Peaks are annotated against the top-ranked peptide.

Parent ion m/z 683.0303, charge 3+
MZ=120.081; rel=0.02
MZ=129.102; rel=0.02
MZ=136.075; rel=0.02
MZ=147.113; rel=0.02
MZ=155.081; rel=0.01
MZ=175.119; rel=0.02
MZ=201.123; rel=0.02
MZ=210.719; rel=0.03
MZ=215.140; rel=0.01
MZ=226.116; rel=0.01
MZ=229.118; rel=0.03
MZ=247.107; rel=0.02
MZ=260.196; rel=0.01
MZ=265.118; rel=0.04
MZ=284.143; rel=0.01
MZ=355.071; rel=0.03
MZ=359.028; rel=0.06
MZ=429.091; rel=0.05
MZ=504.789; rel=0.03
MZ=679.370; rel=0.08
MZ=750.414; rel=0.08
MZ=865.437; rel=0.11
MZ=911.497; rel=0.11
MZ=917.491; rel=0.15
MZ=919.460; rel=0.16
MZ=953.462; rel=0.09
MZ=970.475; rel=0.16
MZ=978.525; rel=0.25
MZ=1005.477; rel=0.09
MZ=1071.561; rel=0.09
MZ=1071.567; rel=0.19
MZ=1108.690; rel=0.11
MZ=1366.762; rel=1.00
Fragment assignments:
- y1 +K, 147.113
- y2 +I, 260.196
- y6, 679.370
- y7 +A, 750.414
- y8 +D, 865.437
- y9 +I, 978.525
- b2 +VE, 229.118
- b8, 970.475
- y1-H2O, 129.102
- b8-NH3, 953.462
- a2, 201.123
- immonium F, 120.081
Peptide: VEIKQQDEVIDAFGNTIK (0.90)
Monoisotopic mass: 2046.0633 Da
Precursor error: +2.8 ppm
Protein: Elongation factor 3 (CHLRE_04g222700v5, A8ISZ1)
Protein's organism: Chlamydomonas reinhardtii
Order not shown by the fragments: V1-E2, I3-E8, F13-T16

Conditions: The sample was prepared from Chlamydomonas reinhardtii. Experimental condition: material: cells, membrane-enriched pellet; treatment: UV-B; time: 16 h; medium: High Salt Medium. Enzymatic digestion was performed using trypsin. MS used: Q Exactive HF.